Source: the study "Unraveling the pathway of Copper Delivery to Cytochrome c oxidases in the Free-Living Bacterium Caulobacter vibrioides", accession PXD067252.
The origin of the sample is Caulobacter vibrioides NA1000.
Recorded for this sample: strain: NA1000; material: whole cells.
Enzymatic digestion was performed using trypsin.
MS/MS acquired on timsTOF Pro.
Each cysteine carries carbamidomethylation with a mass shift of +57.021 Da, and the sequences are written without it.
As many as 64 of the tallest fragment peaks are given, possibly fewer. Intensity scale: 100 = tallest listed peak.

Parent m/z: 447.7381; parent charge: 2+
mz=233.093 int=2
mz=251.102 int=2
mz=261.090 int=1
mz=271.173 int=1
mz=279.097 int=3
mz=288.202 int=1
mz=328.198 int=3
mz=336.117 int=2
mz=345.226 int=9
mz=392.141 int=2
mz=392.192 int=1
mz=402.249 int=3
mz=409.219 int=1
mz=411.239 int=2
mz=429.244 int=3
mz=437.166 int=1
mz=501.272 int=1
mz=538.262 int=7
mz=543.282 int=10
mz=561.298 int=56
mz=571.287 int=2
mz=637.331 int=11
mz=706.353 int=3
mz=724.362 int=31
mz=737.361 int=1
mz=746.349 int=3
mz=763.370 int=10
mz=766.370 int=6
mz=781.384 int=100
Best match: LGYDTGLR (prob. 0.99)
Modified residues: none
Theoretical neutral mass: 893.4607 Da
Share of listed intensity explained: 84%
Bond coverage: 5 of 7
From protein: Leucine--tRNA ligase (leuS, B8GW27)
Position in protein: 306-313
Organism: Caulobacter vibrioides
Observed mass: 893.462 Da
Labelled peaks:
m/z 288.202: y2
m/z 345.226: y3
m/z 561.298: y5
m/z 724.362: y6
m/z 781.384: y7
m/z 271.173: y2-NH3
m/z 328.198: y3-NH3
m/z 429.244: y4-NH3
m/z 543.282: y5-H2O
m/z 706.353: y6-H2O
m/z 763.370: y7-H2O
m/z 251.102: int(YD-CO)
m/z 279.097: int(YD)
m/z 336.117: int(GYD)
m/z 437.166: int(GYDT)